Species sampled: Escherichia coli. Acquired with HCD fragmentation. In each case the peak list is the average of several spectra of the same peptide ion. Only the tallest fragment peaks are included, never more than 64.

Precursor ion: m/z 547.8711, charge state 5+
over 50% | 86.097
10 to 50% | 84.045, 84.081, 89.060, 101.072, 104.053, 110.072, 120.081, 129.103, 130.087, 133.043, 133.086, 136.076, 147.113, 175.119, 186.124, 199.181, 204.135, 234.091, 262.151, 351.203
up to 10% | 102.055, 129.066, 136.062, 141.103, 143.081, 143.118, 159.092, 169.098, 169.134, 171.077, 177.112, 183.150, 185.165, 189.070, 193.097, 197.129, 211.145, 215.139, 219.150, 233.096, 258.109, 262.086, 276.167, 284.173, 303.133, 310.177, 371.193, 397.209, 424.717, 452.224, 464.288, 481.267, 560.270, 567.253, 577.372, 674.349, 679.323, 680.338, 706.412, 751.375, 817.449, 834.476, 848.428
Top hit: KNY[+79.9663]LGIDGIPEFGRC[+57.0215]TQELLFGK
Confidence: leaning
Alternative assignments: KNYLGIDGIPEFGRC[+57.0215]T[+79.9663]QELLFGK (doubtful)
The peaks do not settle the modification site.
From protein: Aspartate aminotransferase (aspC, P00509)
Residues: 63-85
Organism: Escherichia coli
Fragment annotation, assuming the first: 86.10 [immonium L/I]; 129.10 [y1-H2O+]; 120.08 [immonium F]; 147.11 [y1+]; 351.20 [y3+]; 204.14 [y2+]; 136.08 [immonium Y]; 84.08 [immonium K-NH3]; 133.04 [immonium C(cam)]; 130.09 [y1-NH3+]; 186.12 [y2-H2O+]; 101.07 [immonium Q]; 84.05 [immonium E-H2O]; 464.29 [y4+]; 706.41 [y6+]; 817.45 [y7-NH3+]; 577.37 [y5+]; 102.06 [immonium E]; 834.48 [y7+]; 397.21 [int. GIPE]; 371.19 [int. QEL]